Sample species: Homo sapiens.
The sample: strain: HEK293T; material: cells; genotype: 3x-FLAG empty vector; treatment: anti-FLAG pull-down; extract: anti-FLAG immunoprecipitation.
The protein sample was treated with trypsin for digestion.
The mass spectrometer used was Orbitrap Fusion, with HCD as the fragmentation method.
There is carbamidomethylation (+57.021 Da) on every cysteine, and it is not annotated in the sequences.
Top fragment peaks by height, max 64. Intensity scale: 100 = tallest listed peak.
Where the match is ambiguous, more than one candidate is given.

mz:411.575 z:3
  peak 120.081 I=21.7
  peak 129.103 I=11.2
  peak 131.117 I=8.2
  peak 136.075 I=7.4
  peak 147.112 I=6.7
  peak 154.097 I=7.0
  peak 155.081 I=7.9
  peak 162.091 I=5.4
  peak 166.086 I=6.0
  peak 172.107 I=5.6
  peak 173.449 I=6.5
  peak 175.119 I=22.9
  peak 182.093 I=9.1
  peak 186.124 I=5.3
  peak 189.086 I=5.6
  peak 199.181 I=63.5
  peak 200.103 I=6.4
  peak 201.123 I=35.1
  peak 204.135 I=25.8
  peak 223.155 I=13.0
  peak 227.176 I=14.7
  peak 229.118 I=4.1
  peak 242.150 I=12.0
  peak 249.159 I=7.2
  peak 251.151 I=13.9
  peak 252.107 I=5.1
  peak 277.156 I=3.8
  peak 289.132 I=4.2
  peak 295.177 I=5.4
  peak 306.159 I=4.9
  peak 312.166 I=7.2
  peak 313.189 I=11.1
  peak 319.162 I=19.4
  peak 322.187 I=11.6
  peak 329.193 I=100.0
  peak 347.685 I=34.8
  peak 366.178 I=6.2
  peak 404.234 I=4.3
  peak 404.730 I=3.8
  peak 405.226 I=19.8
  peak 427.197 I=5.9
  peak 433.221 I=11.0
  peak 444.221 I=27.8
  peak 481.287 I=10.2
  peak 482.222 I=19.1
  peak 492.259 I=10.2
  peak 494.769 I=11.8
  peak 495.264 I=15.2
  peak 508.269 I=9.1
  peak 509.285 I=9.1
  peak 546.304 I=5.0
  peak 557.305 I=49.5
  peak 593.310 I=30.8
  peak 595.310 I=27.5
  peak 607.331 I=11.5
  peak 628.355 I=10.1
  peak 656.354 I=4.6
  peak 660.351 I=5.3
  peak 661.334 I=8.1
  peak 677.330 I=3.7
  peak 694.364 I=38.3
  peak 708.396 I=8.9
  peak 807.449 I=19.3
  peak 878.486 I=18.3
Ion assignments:
int GP: 155.081
int QA-CO: 172.107
y(1): 175.119
a(2): 199.181
int QA: 200.103
int ID-CO: 201.123
int LH-CO: 223.155
b(2): 227.176
int ID: 229.118
int LQ: 242.150
int LH: 251.151
y(3)-NH3: 312.166
int LQA: 313.189
int ALH: 322.187
y(3): 329.193
y(6)^2: 347.685
int HID: 366.178
y(4)-NH3: 427.197
y(4): 444.221
y(9)-H2O^2: 494.769
y(9)-NH3^2: 495.264
y(5): 557.305
y(6): 694.364
y(7): 807.449
y(8): 878.486
Best match: LLQALHIDGPR
Confidence: very high, 99%
Modifications: none
Monoisotopic mass: 1231.7037 Da
Share of listed intensity explained: 59%
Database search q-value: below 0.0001
Protein match: Midasin (MDN1, Q9NU22)
Protein positions: 3350-3360
Species: Homo sapiens